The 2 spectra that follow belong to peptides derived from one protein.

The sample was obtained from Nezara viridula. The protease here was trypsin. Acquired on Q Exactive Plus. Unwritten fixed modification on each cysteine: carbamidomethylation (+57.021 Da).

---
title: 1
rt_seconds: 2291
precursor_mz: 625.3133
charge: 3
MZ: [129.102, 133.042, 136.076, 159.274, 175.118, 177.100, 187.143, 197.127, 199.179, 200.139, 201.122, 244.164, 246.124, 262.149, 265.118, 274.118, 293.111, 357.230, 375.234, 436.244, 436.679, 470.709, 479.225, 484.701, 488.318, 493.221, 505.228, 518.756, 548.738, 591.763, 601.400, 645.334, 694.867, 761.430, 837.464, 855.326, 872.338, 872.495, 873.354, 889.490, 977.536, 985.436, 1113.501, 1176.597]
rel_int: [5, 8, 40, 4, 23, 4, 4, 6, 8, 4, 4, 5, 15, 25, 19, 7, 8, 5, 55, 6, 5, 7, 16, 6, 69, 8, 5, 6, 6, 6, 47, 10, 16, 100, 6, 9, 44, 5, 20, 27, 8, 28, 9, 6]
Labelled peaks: y(1) at 175.118, y(2) at 262.149, y(3) at 375.234, y(4) at 488.318, y(5) at 601.400, y(6) at 761.430, y(7) at 889.490, b(2) at 293.111, b(7) 2+ at 436.679, b(8) at 985.436, b(8) 2+ at 493.221, b(9) at 1113.501, y(7)-H2O 2+ at 436.244, b(7)-NH3 at 855.326, b(9)-NH3 2+ at 548.738, a(2) at 265.118, internal LS at 201.122, internal CL-CO at 246.124, internal CL at 274.118, imm. C(cam) at 133.042, imm. Y at 136.076
Best candidate: YEVHNDNLQCLLLSR [almost certain]

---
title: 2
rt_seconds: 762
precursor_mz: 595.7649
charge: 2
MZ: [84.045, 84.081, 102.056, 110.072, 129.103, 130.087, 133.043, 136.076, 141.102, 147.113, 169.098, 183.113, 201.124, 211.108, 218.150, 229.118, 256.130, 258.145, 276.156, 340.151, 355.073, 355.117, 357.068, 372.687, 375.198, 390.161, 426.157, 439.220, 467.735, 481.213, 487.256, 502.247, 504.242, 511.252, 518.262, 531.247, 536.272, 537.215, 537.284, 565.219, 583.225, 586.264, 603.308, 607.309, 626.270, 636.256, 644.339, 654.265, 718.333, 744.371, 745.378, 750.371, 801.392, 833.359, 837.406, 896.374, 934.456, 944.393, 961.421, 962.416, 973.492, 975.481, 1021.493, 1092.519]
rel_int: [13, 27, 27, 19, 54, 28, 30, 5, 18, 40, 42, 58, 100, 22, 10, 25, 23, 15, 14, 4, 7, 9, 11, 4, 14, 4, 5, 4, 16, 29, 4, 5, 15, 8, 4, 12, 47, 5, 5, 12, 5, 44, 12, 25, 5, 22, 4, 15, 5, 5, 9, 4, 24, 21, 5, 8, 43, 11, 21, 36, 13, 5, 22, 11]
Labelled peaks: y(1) at 147.113, y(3) at 375.198, y(4) at 504.242, y(5) at 603.308, y(6) at 718.333, y(7) at 833.359, y(8) at 962.416, y(9) 2+ at 531.247, b(2) at 229.118, y(1)-H2O at 129.103, y(1)-NH3 at 130.087, y(8)-H2O at 944.393, b(2)-H2O at 211.108, b(3)-H2O at 340.151, a(1) at 102.056, a(2) at 201.124, imm. E-H2O at 84.045, imm. K-NH3 at 84.081
Best candidate: EVEDDVENNK [almost certain]
Apparently also in the isolation window: EVCGHAPYEK, charge 2, m/z 595.27; its peaks: y(2) at 276.156, y(3) at 439.220, y(4) at 536.272, b(5) at 583.225, y(5) at 607.309, b(6) at 654.265, y(6) at 744.371, y(7) at 801.392, y(8) at 961.421

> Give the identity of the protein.
Neurobeachin (NEZAVI_LOCUS4345, A0A9P0H431).